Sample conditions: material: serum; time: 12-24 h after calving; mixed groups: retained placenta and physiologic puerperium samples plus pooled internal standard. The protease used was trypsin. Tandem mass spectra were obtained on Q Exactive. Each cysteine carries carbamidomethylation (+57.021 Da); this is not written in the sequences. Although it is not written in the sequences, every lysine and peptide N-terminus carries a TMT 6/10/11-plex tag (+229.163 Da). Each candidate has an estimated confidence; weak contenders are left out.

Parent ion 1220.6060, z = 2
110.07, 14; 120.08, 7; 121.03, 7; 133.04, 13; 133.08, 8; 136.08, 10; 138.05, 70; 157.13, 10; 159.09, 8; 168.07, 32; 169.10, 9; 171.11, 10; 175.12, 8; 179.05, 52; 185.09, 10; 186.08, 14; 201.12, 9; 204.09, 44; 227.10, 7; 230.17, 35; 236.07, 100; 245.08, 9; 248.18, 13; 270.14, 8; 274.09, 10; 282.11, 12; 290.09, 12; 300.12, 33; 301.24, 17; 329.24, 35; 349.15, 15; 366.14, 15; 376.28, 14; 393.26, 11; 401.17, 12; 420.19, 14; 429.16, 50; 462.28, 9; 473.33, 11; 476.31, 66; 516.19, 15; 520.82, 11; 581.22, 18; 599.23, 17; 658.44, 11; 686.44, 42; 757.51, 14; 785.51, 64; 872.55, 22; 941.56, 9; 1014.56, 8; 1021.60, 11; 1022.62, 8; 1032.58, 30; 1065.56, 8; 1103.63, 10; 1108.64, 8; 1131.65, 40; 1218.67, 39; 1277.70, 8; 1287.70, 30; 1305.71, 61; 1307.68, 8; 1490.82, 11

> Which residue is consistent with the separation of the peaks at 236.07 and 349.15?
It works out to 113.08, which fits leucine or isoleucine (L/I) (residue mass 113.08).

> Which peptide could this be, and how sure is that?
VFPLVSCVSSPSDESTVALGC, confident

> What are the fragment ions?
120.08 immonium F | 133.04 immonium C(cam) | 171.11 int(VA) | 179.05 y1 | 185.09 int(SP) | 201.12 int(TV) | 230.17 cleaved tag | 236.07 y2 | 245.08 int(DE) | 282.11 int(PSD-H2O) | 300.12 int(PSD) | 301.24 a1 | 329.24 b1 | 349.15 y3 | 420.19 y4 | 429.16 int(PSDE) | 476.31 b2 | 516.19 int(PSDES) | 686.44 b4 | 757.51 a5 | 785.51 b5 | 872.55 b6 | 1014.56 b7-H2O | 1032.58 b7 | 1131.65 b8 | 1218.67 b9 | 1287.70 b10-H2O | 1305.71 b10

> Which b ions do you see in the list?
b1, b2, b4, b5, b6, b7, b8, b9 and b10.